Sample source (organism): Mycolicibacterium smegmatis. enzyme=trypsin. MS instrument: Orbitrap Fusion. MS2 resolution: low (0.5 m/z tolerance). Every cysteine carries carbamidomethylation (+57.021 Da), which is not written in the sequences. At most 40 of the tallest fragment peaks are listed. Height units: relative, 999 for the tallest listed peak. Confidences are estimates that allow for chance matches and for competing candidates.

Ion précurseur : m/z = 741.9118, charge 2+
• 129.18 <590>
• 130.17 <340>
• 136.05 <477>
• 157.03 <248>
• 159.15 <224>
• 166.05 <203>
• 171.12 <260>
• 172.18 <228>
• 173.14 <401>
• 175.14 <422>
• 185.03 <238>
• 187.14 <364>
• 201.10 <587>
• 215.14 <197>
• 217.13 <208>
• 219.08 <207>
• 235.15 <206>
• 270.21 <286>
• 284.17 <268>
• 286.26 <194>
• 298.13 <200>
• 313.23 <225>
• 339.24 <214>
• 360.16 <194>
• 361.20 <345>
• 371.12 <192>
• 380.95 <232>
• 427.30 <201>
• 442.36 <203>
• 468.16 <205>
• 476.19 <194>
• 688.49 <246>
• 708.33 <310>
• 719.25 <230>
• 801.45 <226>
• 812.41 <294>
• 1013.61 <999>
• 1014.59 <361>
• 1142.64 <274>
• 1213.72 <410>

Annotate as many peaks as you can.
175.14: y1+ +R, 361.20: y3+ +VS, 476.19: y4+ +D, 688.49: y6+ +LV, 801.45: y7+ +L, 1013.61: y9+ +PD, 1142.64: y10+ +E, 1213.72: y11+ +A, 171.12: b2+ +LG, 270.21: b3+ +V, 313.23: a4+, 442.36: a5+, 1014.59: y9+ 13C

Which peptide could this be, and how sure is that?
LGVAEPDLLVDVSR
Conf.: firm, 99%
Also possible: none

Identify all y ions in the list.
y1, y3, y4, y6, y7, y9, y10 and y11.

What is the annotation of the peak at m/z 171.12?
m/z 171.12, ion b2+, the first 2 residues (LG), charge 1+.